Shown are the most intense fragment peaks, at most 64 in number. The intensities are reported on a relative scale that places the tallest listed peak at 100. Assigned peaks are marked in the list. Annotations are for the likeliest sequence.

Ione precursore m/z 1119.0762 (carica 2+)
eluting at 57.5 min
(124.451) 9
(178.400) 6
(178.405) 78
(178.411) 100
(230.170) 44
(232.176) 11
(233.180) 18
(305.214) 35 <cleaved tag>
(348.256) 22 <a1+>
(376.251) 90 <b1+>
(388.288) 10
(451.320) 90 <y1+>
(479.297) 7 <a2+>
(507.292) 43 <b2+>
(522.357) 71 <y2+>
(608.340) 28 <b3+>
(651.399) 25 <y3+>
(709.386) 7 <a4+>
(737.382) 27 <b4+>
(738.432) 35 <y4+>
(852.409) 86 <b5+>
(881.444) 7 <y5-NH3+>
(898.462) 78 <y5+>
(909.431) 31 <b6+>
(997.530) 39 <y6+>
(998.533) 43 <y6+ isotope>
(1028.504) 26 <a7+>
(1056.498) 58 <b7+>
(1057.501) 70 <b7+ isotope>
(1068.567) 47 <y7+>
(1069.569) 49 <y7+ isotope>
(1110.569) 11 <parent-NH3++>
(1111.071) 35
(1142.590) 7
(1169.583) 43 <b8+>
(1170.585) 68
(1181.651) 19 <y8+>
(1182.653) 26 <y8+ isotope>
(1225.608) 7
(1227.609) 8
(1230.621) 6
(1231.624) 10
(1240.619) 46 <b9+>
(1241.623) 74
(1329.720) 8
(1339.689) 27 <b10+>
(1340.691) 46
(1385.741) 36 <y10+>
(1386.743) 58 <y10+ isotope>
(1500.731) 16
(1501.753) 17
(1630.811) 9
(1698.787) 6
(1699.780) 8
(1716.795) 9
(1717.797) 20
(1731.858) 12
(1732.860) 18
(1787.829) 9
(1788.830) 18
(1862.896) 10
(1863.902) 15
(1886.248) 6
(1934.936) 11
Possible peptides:
1. (+304.21)-AMTEDGFLAVC(+57.02)SEAK(+304.21) - 0.99
Calculated mass: 2236.1365 Da | Backbone bonds with an ion: 14 of 14 | Species: Homo sapiens | Order not fixed by the main ion series: none

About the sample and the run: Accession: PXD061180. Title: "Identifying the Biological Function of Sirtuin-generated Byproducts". Sample from Homo sapiens. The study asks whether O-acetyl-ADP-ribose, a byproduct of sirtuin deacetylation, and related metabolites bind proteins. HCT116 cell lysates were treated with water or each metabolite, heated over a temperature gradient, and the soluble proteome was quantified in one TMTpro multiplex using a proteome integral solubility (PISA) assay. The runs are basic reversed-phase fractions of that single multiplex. Sample details: strain: HCT116; material: cell lysate; extract: soluble fraction after 48-58 °C heat gradient; multiplexed treatments: water control, O-acetyl-ADP-ribose, ADP-ribose, nicotinamide, NAD, AMP (1 mM each). Proteolysis was carried out with trypsin. Precursors were fragmented using HCD; instrument: Orbitrap Fusion Lumos.